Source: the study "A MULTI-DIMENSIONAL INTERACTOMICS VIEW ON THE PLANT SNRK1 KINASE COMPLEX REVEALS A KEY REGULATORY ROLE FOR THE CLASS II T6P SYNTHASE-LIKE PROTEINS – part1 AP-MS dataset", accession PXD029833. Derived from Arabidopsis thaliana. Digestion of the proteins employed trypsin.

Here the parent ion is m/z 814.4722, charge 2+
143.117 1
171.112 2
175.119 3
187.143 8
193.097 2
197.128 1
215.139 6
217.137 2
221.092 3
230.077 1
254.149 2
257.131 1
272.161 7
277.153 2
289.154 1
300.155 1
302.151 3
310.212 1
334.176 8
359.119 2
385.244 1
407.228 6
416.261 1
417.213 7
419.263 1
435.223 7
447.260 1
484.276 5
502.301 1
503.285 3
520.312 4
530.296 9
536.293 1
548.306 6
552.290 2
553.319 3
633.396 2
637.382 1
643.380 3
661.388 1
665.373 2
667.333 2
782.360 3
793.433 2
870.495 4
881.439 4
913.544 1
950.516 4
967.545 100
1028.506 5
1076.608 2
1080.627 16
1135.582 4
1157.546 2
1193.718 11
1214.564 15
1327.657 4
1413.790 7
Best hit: TLGYLIPGFLHLQR
Confidence: high, 99%
PTMs: none
Chemical formula: C78H122N20O18
Monoisotopic mass: 1626.9246 Da
Precursor neutral mass: 1626.930 Da
What each peak is:
143.117 1 internal-LG-CO
171.112 2 internal-LG
175.119 3 y1+
187.143 8 a2+
193.097 2 internal-GY-CO
197.128 1 b2-H2O+
215.139 6 b2+
217.137 2 ?
221.092 3 internal-GY
230.077 1 ?
254.149 2 b3-H2O+
257.131 1 ?
272.161 7 b3+
277.153 2 internal-YL
289.154 1 ?
300.155 1 ?
302.151 3 internal-PGF
310.212 1 ?
334.176 8 internal-LGY
359.119 2 ?
385.244 1 ?
407.228 6 a4+
416.261 1 y3+
417.213 7 b4-H2O+
419.263 1 ?
435.223 7 b4+
447.260 1 internal-LGYL
484.276 5 y8++
502.301 1 ?
503.285 3 ?
520.312 4 a5+
530.296 9 b5-H2O+
536.293 1 y4-NH3+
548.306 6 b5+
552.290 2 internal-PGFLH
553.319 3 y4+
633.396 2 a6+
637.382 1 ?
643.380 3 b6-H2O+
661.388 1 b6+
665.373 2 internal-PGFLHL
667.333 2 ?
782.360 3 ?
793.433 2 ?
870.495 4 y7+
881.439 4 ?
913.544 1 ?
950.516 4 y8-NH3+
967.545 100 y8+
1028.506 5 ?
1076.608 2 ?
1080.627 16 y9+
1135.582 4 ?
1157.546 2 ?
1193.718 11 y10+
1214.564 15 ?
1327.657 4 ?
1413.790 7 y12+